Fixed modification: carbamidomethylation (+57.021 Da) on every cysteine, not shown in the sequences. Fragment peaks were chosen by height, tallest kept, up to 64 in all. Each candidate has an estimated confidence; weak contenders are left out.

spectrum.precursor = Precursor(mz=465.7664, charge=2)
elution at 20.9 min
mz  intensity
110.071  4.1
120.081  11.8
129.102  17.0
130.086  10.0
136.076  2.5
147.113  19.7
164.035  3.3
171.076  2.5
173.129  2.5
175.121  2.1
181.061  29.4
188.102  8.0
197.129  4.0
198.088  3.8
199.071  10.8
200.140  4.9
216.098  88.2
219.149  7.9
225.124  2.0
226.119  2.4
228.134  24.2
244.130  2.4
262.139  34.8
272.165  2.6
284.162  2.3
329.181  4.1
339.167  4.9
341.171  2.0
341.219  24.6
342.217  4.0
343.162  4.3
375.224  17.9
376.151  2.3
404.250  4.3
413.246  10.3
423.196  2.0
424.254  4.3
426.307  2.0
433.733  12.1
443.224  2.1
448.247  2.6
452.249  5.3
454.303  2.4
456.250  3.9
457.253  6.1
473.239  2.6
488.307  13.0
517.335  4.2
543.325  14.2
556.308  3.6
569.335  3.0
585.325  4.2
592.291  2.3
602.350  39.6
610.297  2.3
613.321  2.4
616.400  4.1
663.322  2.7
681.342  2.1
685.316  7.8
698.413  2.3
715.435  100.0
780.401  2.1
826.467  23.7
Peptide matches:
1) SQINLIDK, probability 99%
Modifications: none; Chemical formula: C40H71N11O14; Monoisotopic mass: 929.5182 Da; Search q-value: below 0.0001; Source protein: NK-tumor recognition protein (NKTR, P30414); Position in protein: 1217-1224; Taxon: Homo sapiens; Residues the ladder does not order: S1-Q2
Explained peaks:
- 147.113: y1
- 262.139: y2
- 375.224: y3
- 488.307: y4
- 602.350: y5
- 715.435: y6
- 216.098: b2
- 329.181: b3
- 443.224: b4
- 556.308: b5
- 129.102: y1-H2O
- 130.086: y1-NH3
- 244.130: y2-H2O
- 585.325: y5-NH3
- 698.413: y6-NH3
- 826.467: y7-NH3
- 413.246: y7-H2O++
- 198.088: b2-H2O
- 199.071: b2-NH3
- 188.102: a2
- 457.253: precursor-NH3++
- 200.140: internal-IN-CO
- 228.134: internal-IN
- 341.219: internal-INL
- 454.303: internal-INLI

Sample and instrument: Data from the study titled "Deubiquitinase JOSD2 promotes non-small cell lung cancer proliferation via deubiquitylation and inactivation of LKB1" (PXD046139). Derived from Homo sapiens. Experimental condition: material: cell lysate affinity pull-down. Proteolysis was carried out with trypsin. These are HCD spectra acquired on Q Exactive Plus.